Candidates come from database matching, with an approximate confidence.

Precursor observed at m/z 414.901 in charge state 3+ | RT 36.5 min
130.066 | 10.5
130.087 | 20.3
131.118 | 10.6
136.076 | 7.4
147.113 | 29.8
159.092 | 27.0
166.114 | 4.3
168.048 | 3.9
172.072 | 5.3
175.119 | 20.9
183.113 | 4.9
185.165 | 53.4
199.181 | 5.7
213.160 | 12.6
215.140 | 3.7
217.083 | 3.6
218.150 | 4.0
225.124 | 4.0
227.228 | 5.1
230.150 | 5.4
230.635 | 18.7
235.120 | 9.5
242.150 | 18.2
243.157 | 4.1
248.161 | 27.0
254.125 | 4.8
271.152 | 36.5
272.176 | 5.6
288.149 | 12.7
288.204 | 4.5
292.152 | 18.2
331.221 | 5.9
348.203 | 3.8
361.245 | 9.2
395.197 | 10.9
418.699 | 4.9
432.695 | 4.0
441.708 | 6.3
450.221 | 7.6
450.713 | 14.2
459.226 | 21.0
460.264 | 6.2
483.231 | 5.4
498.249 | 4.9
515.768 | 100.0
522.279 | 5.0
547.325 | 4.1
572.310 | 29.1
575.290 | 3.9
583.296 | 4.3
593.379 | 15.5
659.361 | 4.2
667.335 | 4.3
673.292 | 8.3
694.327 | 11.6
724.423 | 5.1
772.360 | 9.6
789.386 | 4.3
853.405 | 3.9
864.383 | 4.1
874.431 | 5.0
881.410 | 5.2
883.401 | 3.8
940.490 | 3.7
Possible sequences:
  VILQVDDERR (0.90)
PTMs: none | Elemental formula: C52H91N17O18 | Matched intensity: 49% | Peptide ends: one end was not made by the enzyme | Residues whose order the peaks leave open: V5-D6
Peaks accounted for:
  166.114 y2++
  175.119 y1
  185.165 a2
  213.160 b2
  230.635 y3++
  242.150 LQ internal
  288.149 y4++
  331.221 y2
  395.197 y6++
  450.221 y7-H2O++
  450.713 y7-NH3++
  459.226 y7++
  460.264 y3
  515.768 y8++
  572.310 y9++
  575.290 y4
  673.292 y5-NH3
  772.360 y6-NH3
  789.386 y6

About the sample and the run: Source species: Danio rerio. The digest was prepared with trypsin. Fragmentation was carried out by HCD.